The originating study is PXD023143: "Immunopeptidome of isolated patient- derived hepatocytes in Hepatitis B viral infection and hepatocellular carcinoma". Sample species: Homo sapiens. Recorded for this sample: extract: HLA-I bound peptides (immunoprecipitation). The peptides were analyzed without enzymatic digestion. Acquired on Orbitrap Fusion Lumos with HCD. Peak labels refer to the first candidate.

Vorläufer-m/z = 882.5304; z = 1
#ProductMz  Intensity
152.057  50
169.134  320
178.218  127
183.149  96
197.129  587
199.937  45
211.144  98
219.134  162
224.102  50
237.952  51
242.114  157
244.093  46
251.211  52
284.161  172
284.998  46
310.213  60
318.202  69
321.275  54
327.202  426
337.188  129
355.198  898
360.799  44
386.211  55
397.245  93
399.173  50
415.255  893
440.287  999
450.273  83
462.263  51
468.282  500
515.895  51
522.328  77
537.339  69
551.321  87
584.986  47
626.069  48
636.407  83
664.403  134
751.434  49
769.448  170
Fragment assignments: 169.13 [int PV-CO]; 183.15 [a2]; 197.13 [int PV]; 211.14 [b2]; 219.13 [y2]; 224.10 [int PSG-H2O]; 242.11 [int PSG]; 284.16 [int PVS]; 310.21 [int LPV]; 318.20 [y3]; 327.20 [a4]; 337.19 [b4-H2O]; 355.20 [b4]; 397.25 [y4-H2O]; 415.26 [y4]; 440.29 [a5]; 450.27 [b5-H2O]; 468.28 [b5]; 551.32 [int PSGLPV]; 636.41 [a7]; 664.40 [b7]; 751.43 [b8]; 769.45 [y8]
Best match: LPSGLPVSL, 99%
Modifications: none
Elemental formula: C41H71N9O12
Mass error: +1.0 ppm
Intensity explained: 87%
Protein match: Lumican (LUM, P51884)
Species: Homo sapiens
Neutral mass: 881.523 Da